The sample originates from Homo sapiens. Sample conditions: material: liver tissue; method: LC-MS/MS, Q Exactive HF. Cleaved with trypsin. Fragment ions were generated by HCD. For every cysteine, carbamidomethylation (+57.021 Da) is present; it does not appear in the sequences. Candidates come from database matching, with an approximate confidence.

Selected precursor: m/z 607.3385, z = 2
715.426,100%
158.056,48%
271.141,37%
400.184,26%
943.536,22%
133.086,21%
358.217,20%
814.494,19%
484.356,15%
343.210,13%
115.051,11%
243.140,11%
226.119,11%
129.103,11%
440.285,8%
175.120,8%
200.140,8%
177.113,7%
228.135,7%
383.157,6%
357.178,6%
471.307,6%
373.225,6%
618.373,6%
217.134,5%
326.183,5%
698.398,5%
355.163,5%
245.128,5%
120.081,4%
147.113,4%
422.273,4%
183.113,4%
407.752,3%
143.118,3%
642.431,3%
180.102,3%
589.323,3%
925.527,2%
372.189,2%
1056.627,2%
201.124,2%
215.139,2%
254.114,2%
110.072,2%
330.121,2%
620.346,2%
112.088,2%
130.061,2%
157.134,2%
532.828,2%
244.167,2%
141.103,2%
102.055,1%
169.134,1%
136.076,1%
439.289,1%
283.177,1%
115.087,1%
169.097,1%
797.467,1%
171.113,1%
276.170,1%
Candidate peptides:
- [+43.0058]-NIEVPFKPAR, 99%
Molecular formula: C55H88N16O15; Theoretical neutral mass: 1212.6615 Da; Matched intensity: 69%; Backbone bonds with an ion: 8 of 9; Protein match: Cytoplasmic aconitate hydratase (ACO1, P21399); Residues: 73-82; Neutral mass: 1212.662 Da
Fragment assignments: 175.120 y1 | 343.210 y3 | 471.307 y4 | 618.373 y5 | 715.426 y6 | 358.217 y6^2 | 814.494 y7 | 407.752 y7^2 | 943.536 y8 | 1056.627 y9 | 158.056 b1 | 271.141 b2 | 400.184 b3 | 326.183 y3-17 | 698.398 y6-17 | 797.467 y7-17 | 925.527 y8-18 | 254.114 b2-17 | 383.157 b3-17 | 130.061 a1 | 372.189 a3 | 141.103 internal PA-28 | 169.097 internal PA | 217.134 internal PF-28 | 245.128 internal PF | 276.170 internal FK | 373.225 internal PFK | 102.055 immonium E | 112.088 immonium R-17 | 120.081 immonium F